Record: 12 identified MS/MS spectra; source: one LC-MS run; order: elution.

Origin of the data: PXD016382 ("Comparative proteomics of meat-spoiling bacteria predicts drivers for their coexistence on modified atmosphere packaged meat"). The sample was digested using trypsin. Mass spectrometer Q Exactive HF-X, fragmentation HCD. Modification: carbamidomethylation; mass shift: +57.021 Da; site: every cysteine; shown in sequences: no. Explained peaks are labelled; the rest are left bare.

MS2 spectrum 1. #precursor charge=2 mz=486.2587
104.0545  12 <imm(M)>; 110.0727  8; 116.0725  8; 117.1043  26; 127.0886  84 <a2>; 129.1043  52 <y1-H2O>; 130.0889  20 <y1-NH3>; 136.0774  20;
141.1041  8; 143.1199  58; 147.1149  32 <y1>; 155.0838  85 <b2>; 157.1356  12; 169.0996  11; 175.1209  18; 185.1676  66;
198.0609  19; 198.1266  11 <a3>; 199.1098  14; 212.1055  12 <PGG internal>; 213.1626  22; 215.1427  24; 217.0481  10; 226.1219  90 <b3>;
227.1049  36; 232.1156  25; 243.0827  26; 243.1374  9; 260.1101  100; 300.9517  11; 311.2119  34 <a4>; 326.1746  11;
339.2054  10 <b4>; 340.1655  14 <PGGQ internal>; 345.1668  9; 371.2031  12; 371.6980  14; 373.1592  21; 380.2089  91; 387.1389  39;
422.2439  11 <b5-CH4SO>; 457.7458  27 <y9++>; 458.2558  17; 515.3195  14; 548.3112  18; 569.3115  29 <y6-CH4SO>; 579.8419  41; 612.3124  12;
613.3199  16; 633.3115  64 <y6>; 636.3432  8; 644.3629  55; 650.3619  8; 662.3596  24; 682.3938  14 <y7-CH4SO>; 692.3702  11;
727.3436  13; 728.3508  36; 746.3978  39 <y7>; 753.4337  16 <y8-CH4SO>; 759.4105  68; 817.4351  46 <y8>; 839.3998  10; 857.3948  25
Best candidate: GPAIM[Oxidation]PGGQK
Match confidence: secure
Lower-ranked matches: none found

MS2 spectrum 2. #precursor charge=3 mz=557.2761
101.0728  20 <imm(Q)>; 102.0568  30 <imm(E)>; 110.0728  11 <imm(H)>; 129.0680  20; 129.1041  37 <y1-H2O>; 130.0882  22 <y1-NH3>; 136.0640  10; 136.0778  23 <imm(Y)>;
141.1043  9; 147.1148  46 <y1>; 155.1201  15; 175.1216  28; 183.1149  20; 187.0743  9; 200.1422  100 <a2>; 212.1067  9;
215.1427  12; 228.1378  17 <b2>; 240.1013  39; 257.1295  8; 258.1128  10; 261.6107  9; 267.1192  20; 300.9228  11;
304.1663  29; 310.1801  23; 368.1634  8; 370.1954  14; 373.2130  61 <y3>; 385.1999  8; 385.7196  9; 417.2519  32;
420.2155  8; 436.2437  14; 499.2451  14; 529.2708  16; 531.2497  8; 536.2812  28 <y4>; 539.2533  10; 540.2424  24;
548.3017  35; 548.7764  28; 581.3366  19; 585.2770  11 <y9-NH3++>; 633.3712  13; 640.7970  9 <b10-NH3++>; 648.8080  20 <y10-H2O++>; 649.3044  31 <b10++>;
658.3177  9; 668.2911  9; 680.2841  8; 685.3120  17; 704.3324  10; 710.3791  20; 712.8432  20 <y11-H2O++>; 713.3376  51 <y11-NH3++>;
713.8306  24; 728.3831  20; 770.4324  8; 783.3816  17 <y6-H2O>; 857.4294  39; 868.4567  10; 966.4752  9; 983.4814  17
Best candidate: NLQQQEQQHYPEK
Match confidence: probable
Lower-ranked matches: none found
Probable co-eluting peptide: GRGNNGEDGTEGTIYK (3+, m/z 556.60): y2 = 310.18 | b4 = 385.20 | b5 = 499.25 | y5 = 581.34 | b7 = 685.31 | y6 = 710.38 | y8 = 868.46 | y9 = 983.48

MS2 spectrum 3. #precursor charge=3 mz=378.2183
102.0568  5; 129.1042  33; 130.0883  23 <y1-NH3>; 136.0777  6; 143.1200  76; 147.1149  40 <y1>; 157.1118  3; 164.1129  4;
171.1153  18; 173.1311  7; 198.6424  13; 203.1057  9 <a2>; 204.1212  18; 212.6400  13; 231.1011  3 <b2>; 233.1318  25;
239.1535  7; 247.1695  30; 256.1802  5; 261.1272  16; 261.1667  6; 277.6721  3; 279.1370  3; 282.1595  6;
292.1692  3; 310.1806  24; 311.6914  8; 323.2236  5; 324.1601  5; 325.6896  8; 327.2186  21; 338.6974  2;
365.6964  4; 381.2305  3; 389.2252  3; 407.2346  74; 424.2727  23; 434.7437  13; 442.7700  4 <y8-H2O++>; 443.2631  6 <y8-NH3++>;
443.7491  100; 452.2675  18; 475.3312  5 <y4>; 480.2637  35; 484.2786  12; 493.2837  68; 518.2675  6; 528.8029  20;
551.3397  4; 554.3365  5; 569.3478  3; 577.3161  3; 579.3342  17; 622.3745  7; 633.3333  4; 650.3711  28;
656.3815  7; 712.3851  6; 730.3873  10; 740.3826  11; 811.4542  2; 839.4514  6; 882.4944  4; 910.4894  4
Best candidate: TEQGELSLKK
Match confidence: probable
Lower-ranked matches: none found

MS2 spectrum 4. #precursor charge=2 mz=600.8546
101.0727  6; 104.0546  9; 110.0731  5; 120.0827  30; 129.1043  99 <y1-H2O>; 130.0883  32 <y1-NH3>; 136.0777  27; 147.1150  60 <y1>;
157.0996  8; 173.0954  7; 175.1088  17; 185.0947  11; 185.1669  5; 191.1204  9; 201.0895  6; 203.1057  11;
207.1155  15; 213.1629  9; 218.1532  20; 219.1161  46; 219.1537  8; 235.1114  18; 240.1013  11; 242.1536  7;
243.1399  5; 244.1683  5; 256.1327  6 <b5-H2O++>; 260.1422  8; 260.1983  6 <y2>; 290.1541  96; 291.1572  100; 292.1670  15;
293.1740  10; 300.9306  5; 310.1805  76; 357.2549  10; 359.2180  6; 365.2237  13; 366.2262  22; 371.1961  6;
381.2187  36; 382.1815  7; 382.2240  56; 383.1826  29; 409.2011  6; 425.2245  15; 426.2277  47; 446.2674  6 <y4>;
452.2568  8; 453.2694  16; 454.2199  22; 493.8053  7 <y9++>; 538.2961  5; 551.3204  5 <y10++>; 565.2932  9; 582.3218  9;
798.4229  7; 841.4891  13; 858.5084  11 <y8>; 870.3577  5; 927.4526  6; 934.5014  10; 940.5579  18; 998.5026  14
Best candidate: VDKDAIIGEIK
Match confidence: probable
Lower-ranked matches: none found

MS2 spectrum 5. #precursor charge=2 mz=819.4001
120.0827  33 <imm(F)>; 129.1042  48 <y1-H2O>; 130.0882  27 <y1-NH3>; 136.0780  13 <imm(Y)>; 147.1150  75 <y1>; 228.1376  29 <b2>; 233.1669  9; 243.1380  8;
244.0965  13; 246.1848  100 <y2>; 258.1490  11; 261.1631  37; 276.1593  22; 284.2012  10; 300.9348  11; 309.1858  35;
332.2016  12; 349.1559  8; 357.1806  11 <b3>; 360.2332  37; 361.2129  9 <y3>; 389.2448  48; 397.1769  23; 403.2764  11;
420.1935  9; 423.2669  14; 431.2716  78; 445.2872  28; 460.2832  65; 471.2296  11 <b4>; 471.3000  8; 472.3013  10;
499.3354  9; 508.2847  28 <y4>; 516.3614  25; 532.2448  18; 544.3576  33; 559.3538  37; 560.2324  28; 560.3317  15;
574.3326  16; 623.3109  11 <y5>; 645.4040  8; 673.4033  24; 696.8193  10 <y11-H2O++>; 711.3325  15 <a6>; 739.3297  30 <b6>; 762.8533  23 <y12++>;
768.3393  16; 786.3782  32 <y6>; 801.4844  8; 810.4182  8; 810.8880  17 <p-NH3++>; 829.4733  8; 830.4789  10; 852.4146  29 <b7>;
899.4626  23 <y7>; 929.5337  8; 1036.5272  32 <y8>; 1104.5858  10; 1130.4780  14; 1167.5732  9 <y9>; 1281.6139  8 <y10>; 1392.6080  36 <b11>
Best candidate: INENMHIYDFDVK
Match confidence: secure
Lower-ranked matches: none found

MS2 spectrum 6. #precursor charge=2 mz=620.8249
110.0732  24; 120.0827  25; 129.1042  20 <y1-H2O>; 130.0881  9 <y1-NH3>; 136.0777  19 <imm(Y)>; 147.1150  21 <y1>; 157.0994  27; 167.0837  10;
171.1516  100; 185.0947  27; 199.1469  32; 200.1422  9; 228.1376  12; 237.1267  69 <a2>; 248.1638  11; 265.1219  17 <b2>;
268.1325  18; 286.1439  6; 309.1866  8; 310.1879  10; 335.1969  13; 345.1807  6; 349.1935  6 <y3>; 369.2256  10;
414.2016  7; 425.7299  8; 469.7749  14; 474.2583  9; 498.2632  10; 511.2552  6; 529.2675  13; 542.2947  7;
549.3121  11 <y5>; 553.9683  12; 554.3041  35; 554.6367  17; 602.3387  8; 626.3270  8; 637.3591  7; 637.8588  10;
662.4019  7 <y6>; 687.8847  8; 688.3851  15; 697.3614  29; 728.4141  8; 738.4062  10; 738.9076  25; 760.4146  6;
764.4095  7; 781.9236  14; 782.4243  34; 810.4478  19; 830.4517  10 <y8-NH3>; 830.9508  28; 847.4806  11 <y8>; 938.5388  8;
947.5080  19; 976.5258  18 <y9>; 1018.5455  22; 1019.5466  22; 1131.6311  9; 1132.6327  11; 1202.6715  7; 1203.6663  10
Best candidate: TYENAISLAMK
Match confidence: secure
Lower-ranked matches: none found
Probable co-eluting peptide: VVPSTTAAIAHIAQYSTK (3+, m/z 620.02): b2 = 199.15 | y2 = 248.16 | y3 = 335.20 | y4 = 498.26 | y5 = 626.33 | y6 = 697.36 | y7 = 810.45 | y8 = 947.51 | y9 = 1018.55 | y10 = 1131.63 | y11 = 1202.67

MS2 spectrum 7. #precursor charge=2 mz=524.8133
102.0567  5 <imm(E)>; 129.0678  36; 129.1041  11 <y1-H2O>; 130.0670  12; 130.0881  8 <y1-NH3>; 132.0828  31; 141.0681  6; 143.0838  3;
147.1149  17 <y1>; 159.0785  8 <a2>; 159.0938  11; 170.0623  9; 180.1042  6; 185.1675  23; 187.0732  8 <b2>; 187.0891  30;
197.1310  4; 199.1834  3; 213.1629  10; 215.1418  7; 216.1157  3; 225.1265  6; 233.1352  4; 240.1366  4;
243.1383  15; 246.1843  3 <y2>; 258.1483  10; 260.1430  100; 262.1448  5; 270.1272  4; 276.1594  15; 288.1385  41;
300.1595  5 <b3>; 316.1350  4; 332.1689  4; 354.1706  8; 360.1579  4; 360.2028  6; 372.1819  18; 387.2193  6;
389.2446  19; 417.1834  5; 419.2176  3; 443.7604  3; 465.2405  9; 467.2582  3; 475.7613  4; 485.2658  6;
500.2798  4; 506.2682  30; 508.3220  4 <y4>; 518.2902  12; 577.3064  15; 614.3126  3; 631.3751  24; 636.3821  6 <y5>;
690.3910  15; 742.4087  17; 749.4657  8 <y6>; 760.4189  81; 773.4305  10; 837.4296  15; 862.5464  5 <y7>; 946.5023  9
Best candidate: GELLQYVVK
Match confidence: probable
Lower-ranked matches: none found
Probable co-eluting peptide: VLM[Oxidation]IAPFDK (2+, m/z 525.30): b2 = 213.16 | y2 = 262.14 | b3 = 360.20 | y4 = 506.27 | y5 = 577.31 | y6 = 690.39 | y7 = 837.43

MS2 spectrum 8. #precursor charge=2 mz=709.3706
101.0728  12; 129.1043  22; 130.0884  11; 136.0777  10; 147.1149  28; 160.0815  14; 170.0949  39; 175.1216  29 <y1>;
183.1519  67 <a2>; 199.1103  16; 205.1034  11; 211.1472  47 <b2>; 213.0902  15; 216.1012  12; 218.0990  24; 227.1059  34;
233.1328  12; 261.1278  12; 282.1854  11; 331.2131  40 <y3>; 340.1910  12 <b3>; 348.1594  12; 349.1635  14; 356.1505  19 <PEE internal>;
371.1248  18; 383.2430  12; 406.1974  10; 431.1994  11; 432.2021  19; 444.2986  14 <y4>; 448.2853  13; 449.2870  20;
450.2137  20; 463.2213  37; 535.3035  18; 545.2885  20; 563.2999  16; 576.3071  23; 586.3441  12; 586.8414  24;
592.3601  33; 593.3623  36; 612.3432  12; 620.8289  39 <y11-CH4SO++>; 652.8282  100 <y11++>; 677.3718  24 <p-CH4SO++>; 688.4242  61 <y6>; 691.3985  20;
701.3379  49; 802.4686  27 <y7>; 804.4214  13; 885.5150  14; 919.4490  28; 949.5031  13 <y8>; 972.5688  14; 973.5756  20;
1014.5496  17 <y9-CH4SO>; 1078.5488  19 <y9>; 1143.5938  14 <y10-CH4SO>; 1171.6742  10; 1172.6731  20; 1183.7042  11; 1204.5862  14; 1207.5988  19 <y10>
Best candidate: LPEEM[Oxidation]NPFLGVR
Match confidence: secure
Lower-ranked matches: none found

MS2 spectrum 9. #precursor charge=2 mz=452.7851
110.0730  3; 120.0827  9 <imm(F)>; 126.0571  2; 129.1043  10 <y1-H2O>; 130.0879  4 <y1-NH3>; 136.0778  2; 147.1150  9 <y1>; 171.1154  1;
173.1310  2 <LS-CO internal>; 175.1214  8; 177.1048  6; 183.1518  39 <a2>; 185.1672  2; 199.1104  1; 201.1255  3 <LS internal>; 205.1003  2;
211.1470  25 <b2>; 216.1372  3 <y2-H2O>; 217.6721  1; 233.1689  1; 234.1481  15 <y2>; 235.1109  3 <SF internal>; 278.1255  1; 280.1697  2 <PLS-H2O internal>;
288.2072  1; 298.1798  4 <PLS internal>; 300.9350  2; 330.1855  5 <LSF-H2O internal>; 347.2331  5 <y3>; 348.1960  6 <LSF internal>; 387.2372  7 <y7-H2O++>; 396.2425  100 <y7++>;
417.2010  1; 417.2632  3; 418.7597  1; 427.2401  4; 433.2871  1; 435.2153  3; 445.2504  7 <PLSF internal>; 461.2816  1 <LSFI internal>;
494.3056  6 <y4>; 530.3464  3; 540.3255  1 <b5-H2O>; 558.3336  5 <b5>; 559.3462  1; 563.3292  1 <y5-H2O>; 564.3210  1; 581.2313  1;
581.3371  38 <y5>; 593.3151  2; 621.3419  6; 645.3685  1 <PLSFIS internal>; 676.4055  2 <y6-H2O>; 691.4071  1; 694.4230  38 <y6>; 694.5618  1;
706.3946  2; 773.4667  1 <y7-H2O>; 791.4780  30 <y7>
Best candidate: LPLSFISK
Match confidence: secure
Lower-ranked matches: none found

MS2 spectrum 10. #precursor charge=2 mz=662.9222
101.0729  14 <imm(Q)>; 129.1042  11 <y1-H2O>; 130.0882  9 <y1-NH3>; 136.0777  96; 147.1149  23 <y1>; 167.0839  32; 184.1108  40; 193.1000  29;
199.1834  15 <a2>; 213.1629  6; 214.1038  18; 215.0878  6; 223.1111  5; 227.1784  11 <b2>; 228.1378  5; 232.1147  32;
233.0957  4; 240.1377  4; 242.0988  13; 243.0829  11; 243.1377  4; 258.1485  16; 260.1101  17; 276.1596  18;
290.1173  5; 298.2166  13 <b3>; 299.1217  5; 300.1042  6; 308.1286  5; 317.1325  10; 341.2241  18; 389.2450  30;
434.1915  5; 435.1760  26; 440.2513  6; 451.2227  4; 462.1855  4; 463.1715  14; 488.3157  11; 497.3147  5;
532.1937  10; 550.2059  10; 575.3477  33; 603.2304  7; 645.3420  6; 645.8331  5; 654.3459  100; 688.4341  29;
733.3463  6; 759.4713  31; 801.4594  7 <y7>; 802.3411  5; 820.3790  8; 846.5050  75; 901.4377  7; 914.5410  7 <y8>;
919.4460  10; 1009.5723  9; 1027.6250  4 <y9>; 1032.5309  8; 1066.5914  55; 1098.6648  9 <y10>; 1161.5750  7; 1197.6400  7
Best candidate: IIALIEQQGIVK
Match confidence: probable
Lower-ranked matches: none found
Probable co-eluting peptide: QMGYSALSVLEK (2+, m/z 663.35): b2 = 260.11 | y2 = 276.16 | b3 = 317.13 | y3 = 389.25 | y4 = 488.32 | y5 = 575.35 | y6 = 688.43 | y7 = 759.47 | y8 = 846.51 | y9 = 1009.57 | y10 = 1066.59 | y11 = 1197.64

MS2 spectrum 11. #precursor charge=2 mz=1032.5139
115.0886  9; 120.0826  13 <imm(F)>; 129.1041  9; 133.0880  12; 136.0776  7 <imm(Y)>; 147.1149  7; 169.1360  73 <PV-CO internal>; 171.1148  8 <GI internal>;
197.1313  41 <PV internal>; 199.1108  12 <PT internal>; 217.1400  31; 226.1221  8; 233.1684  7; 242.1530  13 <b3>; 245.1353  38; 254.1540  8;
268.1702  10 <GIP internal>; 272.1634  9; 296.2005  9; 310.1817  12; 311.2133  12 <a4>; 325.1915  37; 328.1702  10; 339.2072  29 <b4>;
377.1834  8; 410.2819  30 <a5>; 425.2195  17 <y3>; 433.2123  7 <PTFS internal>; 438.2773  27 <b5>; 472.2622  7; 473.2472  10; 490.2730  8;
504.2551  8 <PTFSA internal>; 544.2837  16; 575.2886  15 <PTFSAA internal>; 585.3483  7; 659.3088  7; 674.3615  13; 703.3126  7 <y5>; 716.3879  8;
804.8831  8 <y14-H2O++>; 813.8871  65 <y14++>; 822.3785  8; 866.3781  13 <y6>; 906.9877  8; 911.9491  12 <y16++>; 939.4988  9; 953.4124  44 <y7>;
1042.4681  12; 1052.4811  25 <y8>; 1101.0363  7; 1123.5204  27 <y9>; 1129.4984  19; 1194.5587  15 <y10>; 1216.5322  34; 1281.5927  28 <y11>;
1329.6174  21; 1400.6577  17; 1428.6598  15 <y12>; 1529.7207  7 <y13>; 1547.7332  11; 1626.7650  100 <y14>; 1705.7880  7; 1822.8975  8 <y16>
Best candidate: AGIPVPTFSAAVSYYDSYR
Match confidence: probable
Lower-ranked matches: none found

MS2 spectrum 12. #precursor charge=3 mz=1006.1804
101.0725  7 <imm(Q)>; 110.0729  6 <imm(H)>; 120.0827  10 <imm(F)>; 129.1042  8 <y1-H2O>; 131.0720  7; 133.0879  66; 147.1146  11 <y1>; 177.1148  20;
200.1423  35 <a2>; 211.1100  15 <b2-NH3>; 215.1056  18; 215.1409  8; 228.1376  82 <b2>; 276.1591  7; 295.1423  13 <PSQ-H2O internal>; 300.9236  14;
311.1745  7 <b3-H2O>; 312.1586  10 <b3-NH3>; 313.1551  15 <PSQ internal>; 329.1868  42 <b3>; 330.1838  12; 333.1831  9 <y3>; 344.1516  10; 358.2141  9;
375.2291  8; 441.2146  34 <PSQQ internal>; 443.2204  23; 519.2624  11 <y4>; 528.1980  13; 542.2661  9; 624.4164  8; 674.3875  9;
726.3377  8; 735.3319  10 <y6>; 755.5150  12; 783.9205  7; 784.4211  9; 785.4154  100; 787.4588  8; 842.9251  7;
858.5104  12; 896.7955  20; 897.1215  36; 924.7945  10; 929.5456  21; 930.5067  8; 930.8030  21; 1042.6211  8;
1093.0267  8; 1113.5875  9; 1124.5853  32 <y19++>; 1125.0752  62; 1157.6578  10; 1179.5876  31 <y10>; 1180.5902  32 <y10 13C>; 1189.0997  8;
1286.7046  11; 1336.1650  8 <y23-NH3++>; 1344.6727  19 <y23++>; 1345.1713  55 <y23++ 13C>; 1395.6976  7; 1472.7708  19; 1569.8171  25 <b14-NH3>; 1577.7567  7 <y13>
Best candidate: NLTPSQQPDLFVVFNHPTFVSEWADK
Match confidence: probable
Lower-ranked matches: none found